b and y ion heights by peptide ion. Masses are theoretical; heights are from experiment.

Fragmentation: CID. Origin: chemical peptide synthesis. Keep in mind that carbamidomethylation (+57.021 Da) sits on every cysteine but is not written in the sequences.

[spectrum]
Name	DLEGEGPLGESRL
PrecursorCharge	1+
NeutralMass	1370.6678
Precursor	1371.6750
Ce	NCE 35
	(504.2776, 2) = y4
	(544.2249, 2) = b5
	(561.2991, 3) = y5
	(601.2464, 2) = b6
	(674.3832, 2) = y6
	(698.2991, 7) = b7
	(771.4359, 5) = y7
	(811.3832, 18) = b8
	(828.4574, 100) = y8
	(868.4047, 1) = b9
	(957.5000, 3) = y9
	(997.4473, 12) = b10
	(1014.5214, 78) = y10
	(1084.4794, 2) = b11
	(1143.5641, 11) = y11
	(1240.5804, 12) = b12
	(1256.6481, 44) = y12

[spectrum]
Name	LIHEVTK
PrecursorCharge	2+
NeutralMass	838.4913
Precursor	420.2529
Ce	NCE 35
	(147.1128, 3) = y1
	(227.1754, 15) = b2
	(248.1605, 2) = y2
	(307.1689, 81) = y5(2+)
	(347.2289, 5) = y3
	(364.2343, 26) = b3
	(476.2715, 12) = y4
	(493.2769, 3) = b4
	(592.3453, 4) = b5
	(613.3304, 100) = y5
	(693.3930, 7) = b6
	(726.4145, 4) = y6

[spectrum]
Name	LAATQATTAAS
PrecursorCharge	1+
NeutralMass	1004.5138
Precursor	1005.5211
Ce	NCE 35
	(485.2718, 1) = b5
	(521.2566, 3) = y6
	(556.3090, 6) = b6
	(649.3151, 1) = y7
	(657.3566, 12) = b7
	(750.3629, 3) = y8
	(758.4043, 19) = b8
	(821.4000, 4) = y9
	(829.4414, 73) = b9
	(900.4785, 100) = b10

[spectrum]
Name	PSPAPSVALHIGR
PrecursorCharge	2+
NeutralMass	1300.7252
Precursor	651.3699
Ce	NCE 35
	(232.1404, 1) = y2
	(345.2245, 2) = y3
	(353.1819, 8) = b4
	(475.2825, 30) = y9(2+)
	(479.2613, 1) = b10(2+)
	(482.2834, 5) = y4
	(510.8011, 2) = y10(2+)
	(537.2667, 1) = b6
	(559.3275, 100) = y11(2+)
	(595.3674, 4) = y5
	(602.8435, 13) = y12(2+)
	(636.3351, 4) = b7
	(666.4045, 6) = y6
	(765.4730, 1) = y7
	(820.4564, 2) = b9
	(852.5050, 2) = y8
	(949.5578, 33) = y9
	(957.5153, 3) = b10
	(1020.5949, 2) = y10
	(1070.5994, 2) = b11
	(1117.6477, 6) = y11

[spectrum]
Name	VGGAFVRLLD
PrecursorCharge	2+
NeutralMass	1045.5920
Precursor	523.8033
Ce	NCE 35
	(157.0972, 3) = b2
	(214.1186, 8) = b3
	(247.1288, 8) = y2
	(285.1557, 15) = b4
	(344.2005, 3) = b7(2+)
	(360.2129, 3) = y3
	(381.7291, 3) = y6(2+)
	(400.7425, 16) = b8(2+)
	(432.2242, 28) = b5
	(445.7584, 5) = y8(2+)
	(457.2845, 100) = b9(2+)
	(474.2691, 5) = y9(2+)
	(516.3140, 25) = y4
	(531.2925, 5) = b6
	(615.3824, 56) = y5
	(687.3937, 20) = b7
	(762.4509, 64) = y6
	(800.4777, 31) = b8
	(833.4880, 7) = y7
	(890.5094, 18) = y8
	(913.5618, 10) = b9
	(947.5309, 15) = y9

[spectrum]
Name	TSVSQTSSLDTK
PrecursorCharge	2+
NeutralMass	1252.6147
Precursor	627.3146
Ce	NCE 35
	(189.0870, 3) = b2
	(248.1605, 21) = y2
	(288.1554, 6) = b3
	(363.1874, 18) = y3
	(375.1874, 7) = b4
	(440.2245, 3) = y8(2+)
	(476.2715, 12) = y4
	(483.7405, 3) = y9(2+)
	(503.2460, 11) = b5
	(533.2748, 54) = y10(2+)
	(563.3035, 41) = y5
	(576.7908, 6) = y11(2+)
	(604.2937, 14) = b6
	(650.3356, 41) = y6
	(691.3257, 7) = b7
	(751.3832, 61) = y7
	(778.3577, 4) = b8
	(879.4418, 21) = y8
	(891.4418, 10) = b9
	(966.4738, 100) = y9
	(1006.4688, 31) = b10
	(1065.5422, 27) = y10
	(1107.5165, 5) = b11

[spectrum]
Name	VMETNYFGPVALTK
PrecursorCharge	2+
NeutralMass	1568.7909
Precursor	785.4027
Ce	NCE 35
	(231.1162, 2) = b2
	(248.1605, 4) = y2
	(343.2158, 1) = y7(2+)
	(360.1588, 7) = b3
	(361.2445, 10) = y3
	(416.7500, 2) = y8(2+)
	(432.2816, 15) = y4
	(461.2065, 11) = b4
	(498.2816, 1) = y9(2+)
	(531.3501, 2) = y5
	(555.3031, 4) = y10(2+)
	(575.2494, 8) = b5
	(605.8270, 2) = y11(2+)
	(628.4028, 17) = y6
	(670.3483, 14) = y12(2+)
	(685.4243, 89) = y7
	(735.8685, 5) = y13(2+)
	(738.3127, 22) = b6
	(832.4927, 100) = y8
	(885.3811, 23) = b7
	(942.4026, 3) = b8
	(995.5560, 33) = y9
	(1039.4553, 2) = b9
	(1109.5990, 18) = y10
	(1138.5238, 11) = b10
	(1209.5609, 9) = b11
	(1210.6466, 20) = y11
	(1322.6449, 13) = b12
	(1339.6892, 13) = y12
	(1423.6926, 9) = b13
	(1470.7297, 1) = y13

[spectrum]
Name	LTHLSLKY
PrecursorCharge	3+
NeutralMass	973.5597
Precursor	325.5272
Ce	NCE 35
	(182.0812, 5) = y1
	(310.1761, 2) = y2
	(312.1918, 5) = y5(2+)
	(352.1979, 5) = b3
	(380.7213, 6) = y6(2+)
	(397.2502, 2) = b7(2+)
	(423.2602, 8) = y3
	(431.2451, 100) = y7(2+)
	(510.2922, 5) = y4
	(552.3140, 1) = b5
	(623.3763, 3) = y5

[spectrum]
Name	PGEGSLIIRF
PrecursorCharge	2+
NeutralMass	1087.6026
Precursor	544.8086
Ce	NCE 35
	(155.0815, 4) = b2
	(284.1241, 27) = b3
	(322.1874, 37) = y2
	(331.2234, 1) = y5(2+)
	(341.1456, 25) = b4
	(374.7394, 4) = y6(2+)
	(403.2502, 2) = y7(2+)
	(428.1776, 12) = b5
	(435.2714, 58) = y3
	(462.2691, 100) = b9(2+)
	(467.7715, 3) = y8(2+)
	(496.2822, 8) = y9(2+)
	(548.3555, 4) = y4
	(654.3457, 28) = b7
	(661.4396, 50) = y5
	(748.4716, 34) = y6
	(767.4298, 17) = b8
	(805.4930, 77) = y7
	(923.5309, 2) = b9
	(934.5356, 43) = y8
	(991.5571, 57) = y9

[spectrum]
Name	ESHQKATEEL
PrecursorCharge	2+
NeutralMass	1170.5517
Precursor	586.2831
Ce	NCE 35
	(354.1408, 10) = b3
	(456.2145, 5) = b8(2+)
	(478.2458, 100) = y8(2+)
	(482.1994, 5) = b4
	(520.7358, 55) = b9(2+)
	(521.7618, 20) = y9(2+)
	(562.2719, 10) = y5
	(690.3668, 15) = y6
	(782.3792, 10) = b7
	(818.4254, 15) = y7
	(911.4218, 15) = b8

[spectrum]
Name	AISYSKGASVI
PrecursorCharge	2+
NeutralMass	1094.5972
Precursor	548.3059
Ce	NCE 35
	(185.1284, 14) = b2
	(231.1703, 5) = y2
	(272.1605, 6) = b3
	(318.2024, 5) = y3
	(389.2395, 4) = y4
	(433.2243, 3) = b9(2+)
	(435.2238, 5) = b4
	(446.2609, 5) = y5
	(456.2453, 17) = y9(2+)
	(482.7585, 46) = b10(2+)
	(512.7873, 4) = y10(2+)
	(522.2559, 5) = b5
	(574.3559, 7) = y6
	(650.3508, 5) = b6
	(661.3879, 24) = y7
	(707.3723, 1) = b7
	(778.4094, 21) = b8
	(824.4512, 15) = y8
	(865.4414, 16) = b9
	(911.4833, 100) = y9
	(964.5098, 36) = b10

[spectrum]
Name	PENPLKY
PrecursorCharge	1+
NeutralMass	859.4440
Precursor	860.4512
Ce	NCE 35
	(310.1761, 10) = y2
	(341.1456, 30) = b3
	(423.2602, 2) = y3
	(438.1983, 12) = b4
	(520.3130, 46) = y4
	(551.2824, 56) = b5
	(634.3559, 48) = y5
	(679.3774, 100) = b6
	(763.3985, 3) = y6

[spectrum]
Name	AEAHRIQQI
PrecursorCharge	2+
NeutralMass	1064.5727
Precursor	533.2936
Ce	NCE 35
	(201.0870, 8) = b2
	(260.1605, 10) = y2
	(272.1241, 3) = b3
	(388.2191, 4) = y3
	(397.7352, 24) = y6(2+)
	(403.7170, 16) = b7(2+)
	(409.1830, 9) = b4
	(433.2538, 81) = y7(2+)
	(467.7463, 100) = b8(2+)
	(497.7751, 7) = y8(2+)
	(501.3031, 5) = y4
	(565.2841, 19) = b5
	(657.4042, 26) = y5
	(678.3682, 24) = b6
	(794.4631, 13) = y6
	(806.4268, 40) = b7
	(865.5002, 13) = y7

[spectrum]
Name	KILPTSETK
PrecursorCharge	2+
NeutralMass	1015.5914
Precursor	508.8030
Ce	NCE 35
	(226.6652, 1) = b4(2+)
	(242.1863, 7) = b2
	(248.1605, 24) = y2
	(320.7050, 3) = b6(2+)
	(331.6714, 2) = y6(2+)
	(355.2704, 21) = b3
	(388.2134, 2) = y7(2+)
	(464.2351, 2) = y4
	(565.2828, 2) = y5
	(662.3356, 100) = y6
	(769.4454, 34) = b7
	(775.4196, 96) = y7
	(870.4931, 6) = b8
	(888.5037, 57) = y8